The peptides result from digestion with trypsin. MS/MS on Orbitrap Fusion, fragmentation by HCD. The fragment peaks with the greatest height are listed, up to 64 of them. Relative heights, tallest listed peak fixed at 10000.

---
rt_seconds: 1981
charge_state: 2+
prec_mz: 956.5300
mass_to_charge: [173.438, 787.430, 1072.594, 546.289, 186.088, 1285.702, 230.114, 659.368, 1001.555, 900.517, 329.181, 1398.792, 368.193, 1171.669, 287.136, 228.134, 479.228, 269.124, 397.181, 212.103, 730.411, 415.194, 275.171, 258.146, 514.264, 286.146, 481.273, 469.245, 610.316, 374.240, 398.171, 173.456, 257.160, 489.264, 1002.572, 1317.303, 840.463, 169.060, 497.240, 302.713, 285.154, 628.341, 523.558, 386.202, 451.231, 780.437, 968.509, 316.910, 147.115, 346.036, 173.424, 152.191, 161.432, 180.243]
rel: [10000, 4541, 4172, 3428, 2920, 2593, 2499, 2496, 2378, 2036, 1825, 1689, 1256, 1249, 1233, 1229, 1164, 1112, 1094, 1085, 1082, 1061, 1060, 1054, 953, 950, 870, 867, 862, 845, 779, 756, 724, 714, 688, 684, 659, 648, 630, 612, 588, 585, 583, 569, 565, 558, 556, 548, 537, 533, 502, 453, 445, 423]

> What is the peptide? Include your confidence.
#1 GQTQVLNVATLGALGDVQK: very strong

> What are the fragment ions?
147.12 → y1
169.06 → b2-NH3
186.09 → b2
212.10 → int QT-H2O
228.13 → int QV
230.11 → int QT
257.16 → y2-H2O
258.15 → y2-NH3
269.12 → b3-H2O
275.17 → y2
285.15 → int NVA
287.14 → b3
329.18 → int TQV
374.24 → y3
386.20 → int NVAT
397.18 → b4-H2O
398.17 → b4-NH3
415.19 → b4
489.26 → y4
497.24 → b5-NH3
514.26 → b5
546.29 → y5
610.32 → b6-NH3
659.37 → y6
730.41 → y7
787.43 → y8
840.46 → b8
900.52 → y9
1001.56 → y10
1072.59 → y11
1171.67 → y12
1285.70 → y13
1398.79 → y14

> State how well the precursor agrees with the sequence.
With a calculated m/z of 956.5285, the error comes to +1.5 ppm.

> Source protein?
Polyribonucleotide nucleotidyltransferase (pnp, Q18BI4), residues 348 to 366.